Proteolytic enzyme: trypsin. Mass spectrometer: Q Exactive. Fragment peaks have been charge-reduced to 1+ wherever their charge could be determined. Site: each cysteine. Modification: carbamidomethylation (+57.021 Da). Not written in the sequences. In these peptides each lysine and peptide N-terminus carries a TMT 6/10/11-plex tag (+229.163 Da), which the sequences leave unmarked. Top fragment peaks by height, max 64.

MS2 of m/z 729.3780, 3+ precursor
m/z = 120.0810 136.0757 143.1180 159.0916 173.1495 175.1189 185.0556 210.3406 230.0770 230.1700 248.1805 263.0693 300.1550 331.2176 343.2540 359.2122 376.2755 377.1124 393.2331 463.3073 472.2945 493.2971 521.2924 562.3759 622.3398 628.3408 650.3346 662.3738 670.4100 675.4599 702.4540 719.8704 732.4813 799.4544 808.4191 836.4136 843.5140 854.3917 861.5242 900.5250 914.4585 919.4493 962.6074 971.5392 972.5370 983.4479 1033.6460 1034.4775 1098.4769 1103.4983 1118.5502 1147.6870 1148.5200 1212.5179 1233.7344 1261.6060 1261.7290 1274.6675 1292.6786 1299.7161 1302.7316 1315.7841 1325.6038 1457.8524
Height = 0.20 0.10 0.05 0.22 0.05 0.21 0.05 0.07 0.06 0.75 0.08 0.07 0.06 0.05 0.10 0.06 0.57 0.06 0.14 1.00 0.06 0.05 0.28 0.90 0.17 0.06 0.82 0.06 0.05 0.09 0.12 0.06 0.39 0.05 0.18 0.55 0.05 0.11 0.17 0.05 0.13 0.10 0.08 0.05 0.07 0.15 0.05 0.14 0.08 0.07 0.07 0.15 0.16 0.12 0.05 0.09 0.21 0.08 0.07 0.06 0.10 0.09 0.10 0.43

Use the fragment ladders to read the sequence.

Neutral mass 2185.112 Da (precursor m/z 729.3780, 3+).

y ladder from the C-terminus, baseline water + proton = 19.018:
y1 376.2755: +357.2577 = K(+229.16)
y2 463.3073: +87.0318 = S
y3 562.3759: +99.0686 = V
y4 675.4599: +113.0840 = L/I
y5 732.4813: +57.0214 = G
y6 861.5242: +129.0429 = E
From the last y ion to the whole peptide (MH+): 1324.60 = a gap that this step does not resolve

b series, read from the N-terminus, starting from a proton (1.007):
b1 393.2331: +392.2258 = Y with the terminal +229.16
b2 521.2924: +128.0593 = Q
b3 650.3346: +129.0422 = E
b4 836.4136: +186.0790 = W
b5 983.4479: +147.0343 = M(+15.99)
b6 1098.4769: +115.0290 = D
b7 1212.5179: +114.0410 = N
b8 1325.6038: +113.0859 = L/I

Record: peptide YQEWM[Oxidation]DNLEGIVSK, matched; mass 2185.113 Da, calculated. These steps cannot tell L from I.

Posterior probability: 99%
Ions assigned:
y1+ +K 376.2755
y2+ +S 463.3073
y3+ +V 562.3759
y4+ +I 675.4599
y5+ +G 732.4813
y6+ +E 861.5242
b1+ +Y 393.2331
b2+ +Q 521.2924
b3+ +E 650.3346
b4+ +W 836.4136
b5+ +M[Oxidation] 983.4479
b6+ +D 1098.4769
b7+ +N 1212.5179
b8+ +L 1325.6038
y6-H2O+ 843.5140
b5-CH4SO+ 919.4493
b6-CH4SO+ 1034.4775
b7-CH4SO+ 1148.5200
b8-CH4SO+ 1261.6060
a2+ 493.2971
a3+ 622.3398
a4+ 808.4191
int. DN 230.0770
int. M[Oxidation]D 263.0693
int. LEG 300.1550
int. M[Oxidation]DN 377.1124
Imm-Y 136.0757
Imm-W 159.0916
tag ion 230.1700